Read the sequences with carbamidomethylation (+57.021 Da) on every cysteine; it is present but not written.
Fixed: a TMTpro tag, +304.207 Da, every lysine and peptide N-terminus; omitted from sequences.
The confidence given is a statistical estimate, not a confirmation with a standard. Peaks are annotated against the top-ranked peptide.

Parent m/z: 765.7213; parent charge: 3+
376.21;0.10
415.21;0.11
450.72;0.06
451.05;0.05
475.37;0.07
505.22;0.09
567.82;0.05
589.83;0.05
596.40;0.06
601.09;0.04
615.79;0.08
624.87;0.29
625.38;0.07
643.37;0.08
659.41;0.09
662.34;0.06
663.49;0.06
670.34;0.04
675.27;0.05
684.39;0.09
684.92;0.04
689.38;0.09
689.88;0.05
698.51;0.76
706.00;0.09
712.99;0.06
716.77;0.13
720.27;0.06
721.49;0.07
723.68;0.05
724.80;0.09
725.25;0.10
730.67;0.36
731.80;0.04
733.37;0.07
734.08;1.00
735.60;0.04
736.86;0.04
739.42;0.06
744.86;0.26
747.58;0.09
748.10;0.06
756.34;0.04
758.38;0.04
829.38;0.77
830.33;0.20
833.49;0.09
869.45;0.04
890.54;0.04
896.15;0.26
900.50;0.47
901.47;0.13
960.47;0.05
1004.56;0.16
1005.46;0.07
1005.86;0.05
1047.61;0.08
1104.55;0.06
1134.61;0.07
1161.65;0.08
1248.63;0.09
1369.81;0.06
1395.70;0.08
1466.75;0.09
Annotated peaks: y3+ at 376.21 | y7++ at 415.21 | y8++ at 450.72 | b2+ at 475.37 | y4+ at 505.22 | b10++ at 596.40 | b11-H2O++ at 615.79 | b11++ at 624.87 | b4+ at 663.49 | b12-H2O++ at 689.38 | b12++ at 698.51 | b5+ at 720.27 | b13-H2O++ at 724.80 | b13++ at 734.08 | y7+ at 829.38 | y7+ isotope at 830.33 | b6+ at 833.49 | b7+ at 890.54 | b16++ at 896.15 | y8+ at 900.50 | y8+ isotope at 901.47 | b17++ at 960.47 | y9+ at 1047.61 | y10+ at 1104.55 | b9+ at 1134.61 | y11+ at 1161.65 | b11+ at 1248.63 | b12+ at 1395.70 | b13+ at 1466.75
Peptide matches:
#1 GLSTGLGDEGGFAPNLESNR 99%
Mass error: -1.9 ppm | Explained intensity: 67% | Bond coverage: 12 of 19 | Source protein: Enolase (eno, A0A291Q9C5) | Protein positions: 197-216 | Residues whose order the peaks leave open: G1-L2, S3-T4, D8-E9, P14-L16, S18-R20

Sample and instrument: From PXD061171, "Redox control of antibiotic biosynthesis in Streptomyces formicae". The analysed material came from Streptomyces formicae. Sample details: material: whole-cell biomass; medium: SFM agar; time: 5 days growth. The protease here was trypsin. The spectra come from Orbitrap Eclipse, and fragmentation was by CID. Fragment m/z values are accurate only to about 0.5.